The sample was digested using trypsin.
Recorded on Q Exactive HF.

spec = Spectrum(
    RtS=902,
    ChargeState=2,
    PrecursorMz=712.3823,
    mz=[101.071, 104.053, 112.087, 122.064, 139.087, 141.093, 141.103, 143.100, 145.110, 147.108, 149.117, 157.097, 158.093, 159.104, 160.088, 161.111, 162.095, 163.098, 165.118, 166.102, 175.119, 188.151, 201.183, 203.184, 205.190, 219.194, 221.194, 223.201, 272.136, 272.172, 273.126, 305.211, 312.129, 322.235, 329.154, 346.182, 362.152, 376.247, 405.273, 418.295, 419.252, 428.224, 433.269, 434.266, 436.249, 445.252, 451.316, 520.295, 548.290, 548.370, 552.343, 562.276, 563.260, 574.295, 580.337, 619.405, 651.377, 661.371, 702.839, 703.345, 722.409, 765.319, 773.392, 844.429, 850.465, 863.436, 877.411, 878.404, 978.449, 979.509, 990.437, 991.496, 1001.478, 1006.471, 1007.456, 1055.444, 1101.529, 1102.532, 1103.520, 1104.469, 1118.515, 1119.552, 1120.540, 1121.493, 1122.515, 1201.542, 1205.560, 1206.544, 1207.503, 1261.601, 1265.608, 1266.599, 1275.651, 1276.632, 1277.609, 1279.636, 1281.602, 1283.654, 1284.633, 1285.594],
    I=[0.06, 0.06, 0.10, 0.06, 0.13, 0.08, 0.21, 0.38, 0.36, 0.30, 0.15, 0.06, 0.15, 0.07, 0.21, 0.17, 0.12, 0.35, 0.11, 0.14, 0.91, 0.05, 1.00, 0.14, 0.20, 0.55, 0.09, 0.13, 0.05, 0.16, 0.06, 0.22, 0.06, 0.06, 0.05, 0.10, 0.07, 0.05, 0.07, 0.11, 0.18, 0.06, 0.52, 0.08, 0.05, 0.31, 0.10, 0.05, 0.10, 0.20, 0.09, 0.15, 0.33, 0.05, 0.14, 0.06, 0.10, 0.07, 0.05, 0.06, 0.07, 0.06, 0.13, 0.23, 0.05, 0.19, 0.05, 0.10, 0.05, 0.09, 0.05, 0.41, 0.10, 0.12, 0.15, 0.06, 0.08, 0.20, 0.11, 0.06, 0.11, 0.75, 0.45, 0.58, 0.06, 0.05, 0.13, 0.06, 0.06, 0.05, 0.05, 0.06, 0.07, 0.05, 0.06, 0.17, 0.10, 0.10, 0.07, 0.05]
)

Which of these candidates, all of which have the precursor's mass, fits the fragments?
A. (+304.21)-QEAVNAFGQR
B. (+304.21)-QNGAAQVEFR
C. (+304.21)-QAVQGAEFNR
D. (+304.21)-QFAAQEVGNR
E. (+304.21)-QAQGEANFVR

D fits best. The b and y ion matches total 3 for A, 3 for B, 3 for C, 13 for D and 3 for E.

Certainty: 99%
Fragment ions: 101.071 imm. Q, 112.087 imm. R-17, 158.093 y1-17, 175.119 y1, 272.136 y2-17, 305.211 intact tag, 329.154 y3-17, 346.182 y3, 405.273 a1, 428.224 y4-17, 433.269 b1, 445.252 y4, 552.343 a2, 574.295 y5, 580.337 b2, 651.377 b3, 722.409 b4, 773.392 y7, 844.429 y8, 850.465 b5, 979.509 b6, 991.496 y9